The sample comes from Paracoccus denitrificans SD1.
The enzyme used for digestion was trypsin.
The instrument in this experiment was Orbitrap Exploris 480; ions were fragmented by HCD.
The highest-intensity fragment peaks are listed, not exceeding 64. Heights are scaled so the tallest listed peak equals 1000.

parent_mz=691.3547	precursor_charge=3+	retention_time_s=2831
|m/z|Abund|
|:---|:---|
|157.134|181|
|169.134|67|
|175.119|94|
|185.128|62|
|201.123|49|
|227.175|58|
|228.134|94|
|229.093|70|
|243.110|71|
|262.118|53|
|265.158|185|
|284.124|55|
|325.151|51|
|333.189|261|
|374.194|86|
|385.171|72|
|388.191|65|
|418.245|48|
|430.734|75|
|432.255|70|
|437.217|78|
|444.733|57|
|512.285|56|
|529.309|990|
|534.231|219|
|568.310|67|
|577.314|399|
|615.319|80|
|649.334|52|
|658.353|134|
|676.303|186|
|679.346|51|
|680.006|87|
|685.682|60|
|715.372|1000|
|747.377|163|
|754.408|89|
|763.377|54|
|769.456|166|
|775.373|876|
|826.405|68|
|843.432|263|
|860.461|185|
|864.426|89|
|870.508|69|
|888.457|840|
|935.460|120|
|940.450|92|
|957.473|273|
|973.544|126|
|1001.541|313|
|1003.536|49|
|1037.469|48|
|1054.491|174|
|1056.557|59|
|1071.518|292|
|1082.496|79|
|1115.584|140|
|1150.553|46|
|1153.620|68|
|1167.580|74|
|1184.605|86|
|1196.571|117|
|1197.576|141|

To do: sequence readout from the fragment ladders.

The precursor at m/z 691.3547, charge 3+, has a neutral mass of 2071.042 Da.

y-ion ladder, read starting at the C-terminus, from H2O plus a proton (19.018):
y1 175.119: +156.101 = R
y3 333.189: +158.070 = a gap consistent with A + S, or G + T
y4 432.255: +99.066 = V
y5 529.309: +97.054 = P
y6 658.353: +129.044 = E
y7 715.372: +57.019 = G
y8 843.432: +128.060 = Q
y9 957.473: +114.041 = N
y10 1071.518: +114.045 = N
y11 1184.605: +113.087 = L/I
Last y ion to whole peptide (MH+): 887.44 = unidentified residues

b-ion ladder, read starting at the N-terminus, from a single proton (1.007):
b(n) 534.231: +533.224 = unidentified residues
b(n) 676.303: +142.072 = maybe A + A
b(n) 775.373: +99.070 = V
b(n) 888.457: +113.084 = L/I
b(n) 1001.541: +113.084 = L/I
b(n) 1115.584: +114.043 = N

So far the sequence reads <533.224><142.072>VLLNNQGEPV<158.070>R, with masses in place of the unread parts. L is written for L/I.

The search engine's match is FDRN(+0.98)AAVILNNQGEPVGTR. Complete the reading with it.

Gap 533.224 -> FDRN(+0.98) (533.223)
Gap 142.072 -> AA (142.074)
Gap 158.070 -> GT (158.069)
Peptide mass: 2071.045 Da (calculated).

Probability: 95%
Ions assigned: 175.12 y1+, 227.18 int(IL), 228.13 int(LN), 229.09 int(NN), 243.11 int(NQ), 265.16 y5++, 284.12 int(GEP), 333.19 y3+, 388.19 b7++, 432.26 y4+, 444.73 b8++, 512.29 y5-NH3+, 529.31 y5+, 534.23 b4+, 615.32 b11++, 658.35 y6+, 676.30 b6+, 679.35 b12++, 685.68 p-NH3+++, 715.37 y7+, 747.38 a7+, 763.38 b14-H2O++, 775.37 b7+, 826.41 y8-NH3+, 843.43 y8+, 860.46 a8+, 888.46 b8+, 940.45 y9-NH3+, 957.47 y9+, 973.54 a9+, 1001.54 b9+, 1054.49 y10-NH3+, 1071.52 y10+, 1115.58 b10+, 1167.58 y11-NH3+, 1184.61 y11+